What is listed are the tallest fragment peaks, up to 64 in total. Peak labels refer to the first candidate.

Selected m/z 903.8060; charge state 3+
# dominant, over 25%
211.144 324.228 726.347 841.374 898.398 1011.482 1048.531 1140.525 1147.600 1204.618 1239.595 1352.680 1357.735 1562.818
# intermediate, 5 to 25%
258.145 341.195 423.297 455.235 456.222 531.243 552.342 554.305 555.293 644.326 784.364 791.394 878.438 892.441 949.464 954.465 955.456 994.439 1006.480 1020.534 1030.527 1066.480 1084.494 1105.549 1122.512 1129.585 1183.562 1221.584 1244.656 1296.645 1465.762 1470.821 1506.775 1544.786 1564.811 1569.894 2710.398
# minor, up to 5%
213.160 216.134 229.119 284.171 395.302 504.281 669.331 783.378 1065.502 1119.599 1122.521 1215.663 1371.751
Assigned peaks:
284.171	y2
341.195	y3
455.235	y4
554.305	y5
669.331	y6
726.347	y7
841.374	y8
954.465	y9
1140.525	y10
1239.595	y11
1352.680	y12
1465.762	y13
1562.818	y14
216.134	b2
531.243	b5
644.326	b6
791.394	b7
892.441	b8
949.464	b9
1048.531	b10
1147.600	b11
1244.656	b12
1357.735	b13
1470.821	b14
1569.894	b15
1122.521	y10-H2O
1221.584	y11-H2O
1030.527	b10-H2O
1129.585	b11-H2O
1204.618	b23-H2O²⁺
1020.534	a10
1119.599	a11
211.144	internal-PI
213.160	internal-LV
229.119	internal-LD
258.145	internal-TGV
324.228	internal-PIL
423.297	internal-VPIL
Likeliest peptide: SKGEELFTGVVPILVE(cam)LDGDVNGHK, probability 35% or SKGEELFTGVVPILVELD(cam)GDVNGHK, probability 35% or something else, probability 30%
The fragments leave the site open.
Precursor neutral mass: 2708.396 Da

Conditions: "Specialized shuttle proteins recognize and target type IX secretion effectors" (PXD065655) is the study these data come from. The biological source of the sample is Flavobacterium johnsoniae. Digestion enzyme: trypsin. Data were collected on Q Exactive Plus. Peaks come from MaxQuant's processed lists, in which most multiply charged fragments are given as 1+.